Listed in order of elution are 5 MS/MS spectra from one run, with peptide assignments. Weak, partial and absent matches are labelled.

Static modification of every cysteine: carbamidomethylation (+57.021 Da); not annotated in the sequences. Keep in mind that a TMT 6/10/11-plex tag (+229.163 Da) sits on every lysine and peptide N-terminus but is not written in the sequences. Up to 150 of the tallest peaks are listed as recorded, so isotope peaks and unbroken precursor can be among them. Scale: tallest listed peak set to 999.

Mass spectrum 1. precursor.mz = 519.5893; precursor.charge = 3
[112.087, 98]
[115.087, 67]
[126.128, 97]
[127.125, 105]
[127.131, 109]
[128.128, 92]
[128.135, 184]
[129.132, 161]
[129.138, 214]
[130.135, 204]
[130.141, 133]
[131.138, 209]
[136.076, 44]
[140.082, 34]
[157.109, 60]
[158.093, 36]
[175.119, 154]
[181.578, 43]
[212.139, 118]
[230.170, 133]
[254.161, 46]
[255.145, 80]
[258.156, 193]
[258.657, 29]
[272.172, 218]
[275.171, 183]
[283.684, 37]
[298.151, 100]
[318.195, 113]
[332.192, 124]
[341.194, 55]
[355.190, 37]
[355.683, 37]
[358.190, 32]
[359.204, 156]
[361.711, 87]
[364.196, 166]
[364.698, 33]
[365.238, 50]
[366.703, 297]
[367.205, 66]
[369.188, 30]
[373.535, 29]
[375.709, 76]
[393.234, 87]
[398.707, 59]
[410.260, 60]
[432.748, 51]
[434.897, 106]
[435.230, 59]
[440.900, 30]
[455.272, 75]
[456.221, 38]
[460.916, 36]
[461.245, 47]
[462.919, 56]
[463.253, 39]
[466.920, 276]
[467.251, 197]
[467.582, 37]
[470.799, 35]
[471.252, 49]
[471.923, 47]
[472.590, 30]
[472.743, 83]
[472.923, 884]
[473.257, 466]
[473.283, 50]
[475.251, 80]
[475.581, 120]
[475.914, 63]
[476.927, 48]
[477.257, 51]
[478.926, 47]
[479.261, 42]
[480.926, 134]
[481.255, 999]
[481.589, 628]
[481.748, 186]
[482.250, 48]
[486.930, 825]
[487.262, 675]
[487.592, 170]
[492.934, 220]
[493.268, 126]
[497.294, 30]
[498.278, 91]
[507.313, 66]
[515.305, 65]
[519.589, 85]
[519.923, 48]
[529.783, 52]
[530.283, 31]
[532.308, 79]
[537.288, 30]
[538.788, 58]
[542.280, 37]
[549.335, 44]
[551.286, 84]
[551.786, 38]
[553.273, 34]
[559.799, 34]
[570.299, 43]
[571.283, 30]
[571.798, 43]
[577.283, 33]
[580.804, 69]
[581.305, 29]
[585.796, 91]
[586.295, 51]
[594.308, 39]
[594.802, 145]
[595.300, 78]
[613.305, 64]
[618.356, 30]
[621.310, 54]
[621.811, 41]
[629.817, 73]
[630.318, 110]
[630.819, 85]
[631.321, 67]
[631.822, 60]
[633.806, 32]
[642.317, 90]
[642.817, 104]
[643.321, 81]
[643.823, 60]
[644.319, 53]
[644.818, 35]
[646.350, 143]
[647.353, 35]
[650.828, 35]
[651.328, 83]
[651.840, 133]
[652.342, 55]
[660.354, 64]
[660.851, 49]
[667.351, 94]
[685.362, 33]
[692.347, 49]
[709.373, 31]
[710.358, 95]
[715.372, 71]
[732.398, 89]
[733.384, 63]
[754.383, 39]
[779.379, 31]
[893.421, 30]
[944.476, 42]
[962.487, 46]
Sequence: YRNS(+79.97)PDRSPR - confident, 99%
Mods: phosphorylation on S4 | Theoretical neutral mass: 1555.7459 Da | Error: +0.1 ppm | Matched intensity: 43% | Bonds covered: 8 of 9
Identified fragments:
  486.93 precursor-H3PO4(3+)
  487.26 precursor-H3PO4(3+) 13C
  366.70 b4-H3PO4(2+)
  272.17 y2
  129.14 reporter ion
  131.14 reporter ion
  130.14 reporter ion
  258.16 y4(2+)
  128.14 reporter ion
  275.17 b2(2+)
  487.59 precursor-H3PO4(3+) 13C2
  364.20 y6(2+)
  129.13 reporter ion
  359.20 y3
  175.12 y1
  646.35 b3-NH3
  230.17 cleaved tag
  130.14 reporter ion
  332.19 b3(2+)
  127.13 reporter ion
  127.13 reporter ion
  112.09 immonium R-NH3
  126.13 reporter ion
  710.36 y6-NH3
  128.13 reporter ion
  498.28 y4-NH3
  732.40 b4-H3PO4
  393.23 b1
  519.59 precursor(3+)
  472.74 b6-H3PO4(2+)
  255.15 y2-NH3
  532.31 b2-NH3
  367.21 b4-H3PO4(2+) 13C
  515.31 y4
  613.31 y5-NH3
  157.11 y1-H2O
  398.71 y7-H3PO4(2+)
  341.19 y3-H2O
  365.24 a1
  519.92 precursor(3+) 13C
  254.16 y2-H2O
  549.34 b2
  136.08 immonium Y
  944.48 b6-H3PO4
  594.31 b8-H3PO4(2+)
  456.22 PDRS internal
  355.68 y6-NH3(2+)
  355.19 y6-H2O(2+)
  158.09 y1-NH3
  647.35 b3-NH3 13C
  553.27 PDRSP internal
  364.70 y6(2+) 13C
  709.37 y6-H2O
  369.19 PDR internal
  497.29 y4-H2O
  258.66 y4(2+) 13C

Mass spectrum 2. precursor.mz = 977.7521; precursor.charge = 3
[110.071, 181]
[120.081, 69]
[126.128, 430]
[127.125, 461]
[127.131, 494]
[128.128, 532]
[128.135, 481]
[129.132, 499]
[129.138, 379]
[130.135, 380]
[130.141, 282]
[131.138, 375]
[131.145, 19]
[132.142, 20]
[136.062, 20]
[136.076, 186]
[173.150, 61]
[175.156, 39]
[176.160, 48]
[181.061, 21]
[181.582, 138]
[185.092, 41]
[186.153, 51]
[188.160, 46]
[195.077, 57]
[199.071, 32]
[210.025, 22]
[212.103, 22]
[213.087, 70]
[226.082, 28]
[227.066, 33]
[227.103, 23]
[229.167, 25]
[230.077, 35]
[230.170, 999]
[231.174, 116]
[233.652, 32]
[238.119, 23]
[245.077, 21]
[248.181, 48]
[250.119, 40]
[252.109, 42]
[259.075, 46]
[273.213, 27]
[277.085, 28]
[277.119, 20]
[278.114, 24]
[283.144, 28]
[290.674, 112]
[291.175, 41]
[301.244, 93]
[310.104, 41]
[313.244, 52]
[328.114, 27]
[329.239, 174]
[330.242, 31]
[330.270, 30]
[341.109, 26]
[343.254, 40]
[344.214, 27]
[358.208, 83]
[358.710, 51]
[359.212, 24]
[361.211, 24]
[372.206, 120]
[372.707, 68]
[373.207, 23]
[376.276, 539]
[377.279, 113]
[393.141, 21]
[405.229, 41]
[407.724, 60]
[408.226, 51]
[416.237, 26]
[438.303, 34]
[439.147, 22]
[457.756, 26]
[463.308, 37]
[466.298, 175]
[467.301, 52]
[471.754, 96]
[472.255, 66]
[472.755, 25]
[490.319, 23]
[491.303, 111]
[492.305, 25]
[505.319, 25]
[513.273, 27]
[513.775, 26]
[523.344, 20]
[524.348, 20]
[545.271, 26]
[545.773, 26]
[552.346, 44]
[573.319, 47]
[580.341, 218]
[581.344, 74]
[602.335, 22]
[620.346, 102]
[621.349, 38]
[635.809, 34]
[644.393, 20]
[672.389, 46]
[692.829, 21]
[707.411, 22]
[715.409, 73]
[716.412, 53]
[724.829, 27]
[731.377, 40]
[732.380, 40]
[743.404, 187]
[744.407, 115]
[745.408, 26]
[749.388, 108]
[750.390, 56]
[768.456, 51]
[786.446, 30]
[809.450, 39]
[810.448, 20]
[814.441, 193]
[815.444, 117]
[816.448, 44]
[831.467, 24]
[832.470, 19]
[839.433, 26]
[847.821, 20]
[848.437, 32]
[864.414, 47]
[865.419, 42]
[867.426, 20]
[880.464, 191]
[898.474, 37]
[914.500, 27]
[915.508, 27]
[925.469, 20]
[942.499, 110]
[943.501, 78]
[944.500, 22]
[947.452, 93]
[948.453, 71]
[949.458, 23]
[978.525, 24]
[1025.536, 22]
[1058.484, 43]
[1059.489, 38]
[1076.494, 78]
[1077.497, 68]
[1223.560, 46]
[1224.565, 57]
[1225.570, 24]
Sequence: VHNYAQM(+15.99)EDNYFET(+79.97)DEEDK - fairly confident, 95%
Mods: oxidation on M7 and phosphorylation on T14 | Theoretical neutral mass: 2930.2359 Da | Error: -0.5 ppm | Matched intensity: 81% | Bonds covered: 12 of 18 | Species: Plasmodium falciparum
Identified fragments:
  230.17 cleaved tag
  376.28 y1
  128.13 reporter ion
  129.13 reporter ion
  127.13 reporter ion
  128.14 reporter ion
  127.13 reporter ion
  126.13 reporter ion
  130.14 reporter ion
  129.14 reporter ion
  131.14 reporter ion
  130.14 reporter ion
  580.34 b3
  814.44 b5
  743.40 b4
  136.08 immonium Y
  110.07 immonium H
  466.30 b2
  329.24 b1
  372.21 b4(2+)
  815.44 b5 13C
  231.17 cleaved tag 13C
  744.41 b4 13C
  377.28 y1 13C
  290.67 b3(2+)
  491.30 y2
  942.50 b6
  749.39 y4
  620.35 y3
  471.75 b6(2+)
  301.24 a1
  947.45 y6-H3PO4
  1076.49 y7-H3PO4
  943.50 b6 13C
  581.34 b3 13C
  715.41 a4
  948.45 y6-H3PO4 13C
  120.08 immonium F
  372.71 b4(2+) 13C
  1077.50 y7-H3PO4 13C
  472.26 b6(2+) 13C
  407.72 b5(2+)
  1224.57 y8-H3PO4 13C
  750.39 y4 13C
  716.41 a4 13C
  467.30 b2 13C
  408.23 b5(2+) 13C
  864.41 y5
  259.08 M(+15.99)E-H2O internal
  1223.56 y8-H3PO4
  816.45 b5 13C2
  552.35 a3
  865.42 y5 13C
  252.11 HN internal
  291.18 b3(2+) 13C
  731.38 y4-H2O
  250.12 NY-CO internal
  621.35 y3 13C
  230.08 DN internal
  438.30 a2
  227.07 ED-H2O internal
  233.65 b2(2+)
  330.24 b1 13C
  786.45 a5
  277.09 M(+15.99)E internal
  914.50 a6
  915.51 a6 13C
  545.77 b7(2+) 13C
  745.41 b4 13C2
  545.27 b7(2+)
  472.76 b6(2+) 13C2
  492.31 y2 13C
  1225.57 y8-H3PO4 13C2
  278.11 NY internal
  373.21 b4(2+) 13C2
  949.46 y6-H3PO4 13C2
  944.50 b6 13C2
  602.34 y3-H2O
  1025.54 b7-CH4SO
  245.08 ED internal
  393.14 DNY internal
  132.14 reporter ion 13C
  925.47 b6-NH3
  277.12 FE internal
  131.15 reporter ion

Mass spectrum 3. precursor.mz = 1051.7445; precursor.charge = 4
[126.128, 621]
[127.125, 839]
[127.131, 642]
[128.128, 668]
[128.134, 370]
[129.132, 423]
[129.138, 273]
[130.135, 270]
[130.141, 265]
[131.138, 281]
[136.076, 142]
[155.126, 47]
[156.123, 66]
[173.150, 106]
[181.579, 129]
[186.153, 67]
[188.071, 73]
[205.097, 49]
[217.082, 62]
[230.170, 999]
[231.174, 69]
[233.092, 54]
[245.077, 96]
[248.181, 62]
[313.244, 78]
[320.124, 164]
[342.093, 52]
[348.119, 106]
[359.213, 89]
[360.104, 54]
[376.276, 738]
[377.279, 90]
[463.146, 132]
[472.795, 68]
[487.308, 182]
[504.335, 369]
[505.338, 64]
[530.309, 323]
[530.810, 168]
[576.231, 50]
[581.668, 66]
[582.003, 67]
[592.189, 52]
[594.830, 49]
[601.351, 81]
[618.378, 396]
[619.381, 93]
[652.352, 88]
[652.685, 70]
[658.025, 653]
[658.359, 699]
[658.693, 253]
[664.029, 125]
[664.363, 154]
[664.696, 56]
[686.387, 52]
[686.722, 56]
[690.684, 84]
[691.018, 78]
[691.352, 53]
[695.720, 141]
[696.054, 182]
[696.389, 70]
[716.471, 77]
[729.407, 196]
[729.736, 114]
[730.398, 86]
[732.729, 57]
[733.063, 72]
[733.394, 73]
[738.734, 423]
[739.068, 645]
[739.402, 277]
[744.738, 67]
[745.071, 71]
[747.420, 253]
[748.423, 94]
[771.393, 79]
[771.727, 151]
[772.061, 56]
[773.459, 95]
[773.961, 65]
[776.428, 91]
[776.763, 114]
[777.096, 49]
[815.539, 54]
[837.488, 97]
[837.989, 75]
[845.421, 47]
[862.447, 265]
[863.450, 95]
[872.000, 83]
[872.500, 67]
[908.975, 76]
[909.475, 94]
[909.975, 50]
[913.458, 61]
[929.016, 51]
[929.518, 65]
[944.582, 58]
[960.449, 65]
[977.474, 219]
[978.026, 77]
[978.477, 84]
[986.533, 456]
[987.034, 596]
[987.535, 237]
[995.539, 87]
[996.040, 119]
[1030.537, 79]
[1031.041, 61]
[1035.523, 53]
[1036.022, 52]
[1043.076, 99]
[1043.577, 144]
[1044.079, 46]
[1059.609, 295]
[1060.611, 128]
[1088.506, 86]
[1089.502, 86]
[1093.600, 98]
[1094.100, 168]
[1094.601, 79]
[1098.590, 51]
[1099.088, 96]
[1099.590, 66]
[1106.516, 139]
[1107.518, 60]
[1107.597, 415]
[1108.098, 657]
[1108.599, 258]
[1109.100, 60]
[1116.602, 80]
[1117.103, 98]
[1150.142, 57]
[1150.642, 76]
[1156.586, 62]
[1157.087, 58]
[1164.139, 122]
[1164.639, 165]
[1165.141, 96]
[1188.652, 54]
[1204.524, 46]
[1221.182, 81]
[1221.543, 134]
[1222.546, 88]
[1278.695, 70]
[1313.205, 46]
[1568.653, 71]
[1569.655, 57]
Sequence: EKVEDEKQS(+79.97)NDIEILDS(+79.97)YDEDDENQK - fairly confident, 95%
Mods: phosphorylation on S9 and phosphorylation on S17 | Theoretical neutral mass: 4202.9481 Da | Error: +0.2 ppm | Matched intensity: 68% | Bonds covered: 18 of 25 | Species: Plasmodium falciparum
Identified fragments:
  230.17 cleaved tag
  127.13 reporter ion
  376.28 y1
  128.13 reporter ion
  1108.10 b13-H3PO4(2+) 13C
  127.13 reporter ion
  126.13 reporter ion
  987.03 b11-H3PO4(2+) 13C
  986.53 b11-H3PO4(2+)
  129.13 reporter ion
  1107.60 b13-H3PO4(2+)
  618.38 y3
  128.13 reporter ion
  504.34 y2
  530.31 b5(2+)
  1059.61 b5
  131.14 reporter ion
  129.14 reporter ion
  130.14 reporter ion
  862.45 y5
  130.14 reporter ion
  1108.60 b13-H3PO4(2+) 13C2
  747.42 y4
  987.54 b11-H3PO4(2+) 13C2
  977.47 y6
  729.41 y4-H2O
  487.31 y2-NH3
  530.81 b5(2+) 13C
  1164.64 b14-H3PO4(2+) 13C
  771.73 b13(3+) 13C
  1043.58 b12-H3PO4(2+) 13C
  136.08 immonium Y
  1106.52 y7
  1221.54 y8
  1060.61 b5 13C
  1164.14 b14-H3PO4(2+)
  1043.08 b12-H3PO4(2+)
  837.49 b8(2+)
  1165.14 b14-H3PO4(2+) 13C2
  245.08 ED internal
  773.46 b7(2+)
  863.45 y5 13C
  748.42 y4 13C
  619.38 y3 13C
  377.28 y1 13C
  359.21 b1
  1222.55 y8 13C
  730.40 y4-NH3
  1089.50 y7-H2O 13C
  1088.51 y7-H2O
  978.48 y6 13C
  690.68 b11(3+)
  872.00 b9-H3PO4(2+)
  601.35 y3-NH3
  771.39 b13(3+)
  691.02 b11(3+) 13C
  716.47 b2
  837.99 b8(2+) 13C
  1568.65 y11-H3PO4
  231.17 cleaved tag 13C
  472.80 b4(2+)
  872.50 b9-H3PO4(2+) 13C
  929.52 b10-H3PO4(2+) 13C
  960.45 y6-NH3
  773.96 b7(2+) 13C
  505.34 y2 13C
  1156.59 b13(2+)
  217.08 ED-CO internal
  1107.52 y7 13C
  1109.10 b13-H3PO4(2+) 13C3
  944.58 b4
  1157.09 b13(2+) 13C
  1569.66 y11-H3PO4 13C
  772.06 b13(3+) 13C2
  815.54 b3
  1188.65 b6
  360.10 DED internal
  691.35 b11(3+) 13C2
  1035.52 b11(2+)
  1036.02 b11(2+) 13C
  342.09 DED-H2O internal
  929.02 b10-H3PO4(2+)
  594.83 b6(2+)
  845.42 y5-NH3
  1204.52 y8-NH3
  1044.08 b12-H3PO4(2+) 13C2

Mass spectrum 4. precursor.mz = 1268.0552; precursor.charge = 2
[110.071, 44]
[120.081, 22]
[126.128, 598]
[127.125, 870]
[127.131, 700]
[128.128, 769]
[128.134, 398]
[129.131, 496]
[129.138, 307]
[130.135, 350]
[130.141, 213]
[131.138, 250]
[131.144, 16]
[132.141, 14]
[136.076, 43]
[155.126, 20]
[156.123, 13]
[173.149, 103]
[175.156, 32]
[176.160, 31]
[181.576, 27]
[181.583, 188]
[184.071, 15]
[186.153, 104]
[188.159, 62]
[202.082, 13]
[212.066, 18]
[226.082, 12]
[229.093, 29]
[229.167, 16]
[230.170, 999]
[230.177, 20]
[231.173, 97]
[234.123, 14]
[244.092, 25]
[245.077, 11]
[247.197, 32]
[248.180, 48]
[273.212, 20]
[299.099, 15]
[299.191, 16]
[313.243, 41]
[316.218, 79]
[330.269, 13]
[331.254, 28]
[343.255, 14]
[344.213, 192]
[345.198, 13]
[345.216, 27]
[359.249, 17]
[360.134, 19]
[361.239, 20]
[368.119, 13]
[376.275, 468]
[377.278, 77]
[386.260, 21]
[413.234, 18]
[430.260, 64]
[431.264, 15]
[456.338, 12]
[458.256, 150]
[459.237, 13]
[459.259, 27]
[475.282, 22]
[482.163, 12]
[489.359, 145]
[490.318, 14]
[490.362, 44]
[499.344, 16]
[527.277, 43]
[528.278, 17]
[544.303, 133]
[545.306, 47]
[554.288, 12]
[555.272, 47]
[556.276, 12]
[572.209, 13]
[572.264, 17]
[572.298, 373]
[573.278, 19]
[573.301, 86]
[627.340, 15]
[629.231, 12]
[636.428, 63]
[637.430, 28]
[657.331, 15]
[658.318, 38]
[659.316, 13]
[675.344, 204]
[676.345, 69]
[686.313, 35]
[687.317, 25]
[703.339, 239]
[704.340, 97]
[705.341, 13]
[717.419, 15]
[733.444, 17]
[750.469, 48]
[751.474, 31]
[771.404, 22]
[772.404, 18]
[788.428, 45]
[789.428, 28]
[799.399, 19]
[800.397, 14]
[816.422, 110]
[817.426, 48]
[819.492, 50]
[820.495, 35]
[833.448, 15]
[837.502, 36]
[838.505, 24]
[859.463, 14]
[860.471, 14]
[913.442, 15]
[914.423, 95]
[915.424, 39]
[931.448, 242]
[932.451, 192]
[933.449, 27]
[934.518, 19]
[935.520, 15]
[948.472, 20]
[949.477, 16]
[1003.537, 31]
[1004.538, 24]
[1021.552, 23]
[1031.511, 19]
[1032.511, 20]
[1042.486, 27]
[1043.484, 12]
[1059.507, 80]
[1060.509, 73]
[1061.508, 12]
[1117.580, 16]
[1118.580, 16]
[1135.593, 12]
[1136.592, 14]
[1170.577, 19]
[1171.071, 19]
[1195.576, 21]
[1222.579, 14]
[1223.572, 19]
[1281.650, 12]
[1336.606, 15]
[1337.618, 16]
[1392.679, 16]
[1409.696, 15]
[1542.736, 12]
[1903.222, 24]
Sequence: NNNMIDQYNS(+79.97)DS(+79.97)NFIK - tentative, 50% / NNNMIDQY(+79.97)NSDS(+79.97)NFIK - doubtful, 25% / NNNMIDQY(+79.97)NS(+79.97)DSNFIK - doubtful, 20%
The fragments leave the site open.
Identified fragments, assuming the first:
  230.17 cleaved tag
  127.13 reporter ion
  128.13 reporter ion
  127.13 reporter ion
  126.13 reporter ion
  129.13 reporter ion
  376.28 y1
  128.13 reporter ion
  572.30 b3
  130.14 reporter ion
  129.14 reporter ion
  131.14 reporter ion
  931.45 b6
  703.34 b4
  130.14 reporter ion
  675.34 a4
  344.21 b1
  932.45 b6 13C
  458.26 b2
  489.36 y2
  544.30 a3
  816.42 b5
  231.17 cleaved tag 13C
  704.34 b4 13C
  914.42 b6-NH3
  573.30 b3 13C
  1059.51 b7
  316.22 a1
  377.28 y1 13C
  1060.51 b7 13C
  676.35 a4 13C
  430.26 a2
  636.43 y3
  819.49 y5-H3PO4
  750.47 y4
  817.43 b5 13C
  545.31 a3 13C
  555.27 b3-NH3
  788.43 a5
  490.36 y2 13C
  136.08 immonium Y
  915.42 b6-NH3 13C
  820.50 y5-H3PO4 13C
  686.31 b4-NH3
  751.47 y4 13C
  229.09 NN internal
  637.43 y3 13C
  789.43 a5 13C
  1042.49 b7-NH3
  933.45 b6 13C2
  459.26 b2 13C
  345.22 b1 13C
  244.09 DQ internal
  687.32 b4-NH3 13C
  120.08 immonium F
  1032.51 a7 13C
  360.13 NNM internal
  1031.51 a7
  934.52 y6-H3PO4
  1223.57 b8 13C
  799.40 b5-NH3
  733.44 y4-NH3
  359.25 y1-NH3
  1337.62 b9 13C
  131.14 reporter ion
  431.26 a2 13C
  935.52 y6-H3PO4 13C
  1336.61 b9
  913.44 b6-H2O
  132.14 reporter ion 13C
  1222.58 b8
  800.40 b5-NH3 13C
  705.34 b4 13C2
  1061.51 b7 13C2
  554.29 b3-H2O
  1043.48 b7-NH3 13C
  556.28 b3-NH3 13C

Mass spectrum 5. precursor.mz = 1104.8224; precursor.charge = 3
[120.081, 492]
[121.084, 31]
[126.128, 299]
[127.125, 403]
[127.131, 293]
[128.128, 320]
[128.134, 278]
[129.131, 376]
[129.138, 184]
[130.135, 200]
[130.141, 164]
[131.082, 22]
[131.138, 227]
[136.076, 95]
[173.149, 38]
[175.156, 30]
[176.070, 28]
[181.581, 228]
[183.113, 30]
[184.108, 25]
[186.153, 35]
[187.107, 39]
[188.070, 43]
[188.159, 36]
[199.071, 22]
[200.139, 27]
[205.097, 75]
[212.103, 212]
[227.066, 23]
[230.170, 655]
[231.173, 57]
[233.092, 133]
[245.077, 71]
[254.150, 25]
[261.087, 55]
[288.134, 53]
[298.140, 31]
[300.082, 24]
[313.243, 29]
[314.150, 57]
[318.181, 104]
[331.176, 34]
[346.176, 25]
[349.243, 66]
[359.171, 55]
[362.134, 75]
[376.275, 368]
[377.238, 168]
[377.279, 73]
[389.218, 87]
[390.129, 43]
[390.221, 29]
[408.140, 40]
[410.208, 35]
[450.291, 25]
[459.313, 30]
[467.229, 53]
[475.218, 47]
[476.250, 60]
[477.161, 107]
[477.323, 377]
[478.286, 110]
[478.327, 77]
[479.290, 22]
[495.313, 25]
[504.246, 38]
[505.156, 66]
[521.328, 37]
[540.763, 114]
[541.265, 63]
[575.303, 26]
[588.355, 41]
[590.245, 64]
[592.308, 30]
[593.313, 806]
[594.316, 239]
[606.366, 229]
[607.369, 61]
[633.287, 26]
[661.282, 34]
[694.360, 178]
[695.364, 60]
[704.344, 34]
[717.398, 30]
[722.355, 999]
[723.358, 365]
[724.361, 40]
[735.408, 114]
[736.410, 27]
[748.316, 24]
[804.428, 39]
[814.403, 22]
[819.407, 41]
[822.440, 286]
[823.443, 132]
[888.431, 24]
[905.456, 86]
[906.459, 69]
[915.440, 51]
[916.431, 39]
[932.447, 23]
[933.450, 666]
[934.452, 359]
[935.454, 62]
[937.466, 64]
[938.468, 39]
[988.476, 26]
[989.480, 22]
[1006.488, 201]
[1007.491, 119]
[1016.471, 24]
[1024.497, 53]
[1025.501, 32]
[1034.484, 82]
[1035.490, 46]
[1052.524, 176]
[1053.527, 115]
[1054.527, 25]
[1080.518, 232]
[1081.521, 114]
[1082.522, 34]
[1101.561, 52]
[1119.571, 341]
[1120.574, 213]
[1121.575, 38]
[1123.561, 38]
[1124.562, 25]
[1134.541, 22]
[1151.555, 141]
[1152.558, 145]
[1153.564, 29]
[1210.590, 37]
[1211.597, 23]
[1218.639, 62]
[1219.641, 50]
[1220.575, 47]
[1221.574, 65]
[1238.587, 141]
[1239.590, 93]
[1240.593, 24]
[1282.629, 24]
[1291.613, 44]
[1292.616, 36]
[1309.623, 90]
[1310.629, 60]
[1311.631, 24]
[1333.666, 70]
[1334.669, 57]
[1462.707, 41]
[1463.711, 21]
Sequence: FTDEPNFASAIS(+79.97)YEDVLS(+79.97)DSEETK - fairly confident, 85% / FTDEPNFASAISY(+79.97)EDVLS(+79.97)DSEETK - doubtful, 15%
The fragments leave the site open.
Mods: phosphorylation on S12 and phosphorylation on S18 | Theoretical neutral mass: 3311.4453 Da | Error: +0.0 ppm | Matched intensity: 84% | Bonds covered: 16 of 23 | Species: Plasmodium falciparum
Identified fragments, assuming the first:
  722.36 b4
  593.31 b3
  933.45 b6
  230.17 cleaved tag
  120.08 immonium F
  127.13 reporter ion
  477.32 y2
  129.13 reporter ion
  376.28 y1
  723.36 b4 13C
  934.45 b6 13C
  1119.57 y8-H3PO4
  128.13 reporter ion
  126.13 reporter ion
  127.13 reporter ion
  822.44 y5
  128.13 reporter ion
  594.32 b3 13C
  1080.52 b7
  606.37 y3
  131.14 reporter ion
  1120.57 y8-H3PO4 13C
  212.10 PN internal
  1006.49 y7-H3PO4
  130.14 reporter ion
  129.14 reporter ion
  694.36 a4
  1052.52 a7
  377.24 b1
  130.14 reporter ion
  1152.56 b8 13C
  1151.56 b8
  1238.59 b9
  823.44 y5 13C
  1007.49 y7-H3PO4 13C
  1053.53 a7 13C
  1081.52 b7 13C
  735.41 y4
  478.29 b2
  136.08 immonium Y
  1239.59 b9 13C
  1309.62 b10
  905.46 a6
  478.33 y2 13C
  377.28 y1 13C
  245.08 DE internal
  1333.67 y10-H3PO4
  906.46 a6 13C
  349.24 a1
  1221.57 b9-H2O 13C
  937.47 y6
  1218.64 y9-H3PO4
  935.45 b6 13C2
  607.37 y3 13C
  1310.63 b10 13C
  695.36 a4 13C
  1334.67 y10-H3PO4 13C
  231.17 cleaved tag 13C
  359.17 PNF internal
  915.44 b6-H2O
  1219.64 y9-H3PO4 13C
  1220.58 b9-H2O
  1291.61 b10-H2O
  390.13 YED-H2O internal
  1462.71 y11-H3PO4
  588.36 y3-H2O
  819.41 b5
  408.14 YED internal
  724.36 b4 13C2
  804.43 y5-H2O
  938.47 y6 13C
  916.43 b6-NH3
  1121.58 y8-H3PO4 13C2
  1123.56 a8
  1210.59 a9
  1292.62 b10-H2O 13C
  704.34 b4-H2O
  1082.52 b7 13C2
  121.08 immonium F 13C
  717.40 y4-H2O
  459.31 y2-H2O
  1153.56 b8 13C2
  736.41 y4 13C
  575.30 b3-H2O
  1124.56 a8 13C
  184.11 PN-CO internal
  450.29 a2
  1054.53 a7 13C2
  1240.59 b9 13C2
  1311.63 b10 13C2
  1211.60 a9 13C
  227.07 DE-H2O internal
  479.29 b2 13C
  1463.71 y11-H3PO4 13C

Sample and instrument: Organism(s): Plasmodium falciparum 3D7. Experimental condition: strain: 3D7 DiCre PP7-HA:loxP; material: schizonts (saponin-lysed parasite pellet); medium: RPMI 1640 with Albumax II in human erythrocytes; extract: SMOAC phosphopeptide enrichment, basic reversed-phase fractionation; tmt channels: vehicle (DMSO) vs rapamycin-induced PP7 disruption, 5 each; fraction: fraction 4. Digested with trypsin. The instrument was Orbitrap Eclipse, and the fragmentation method was HCD.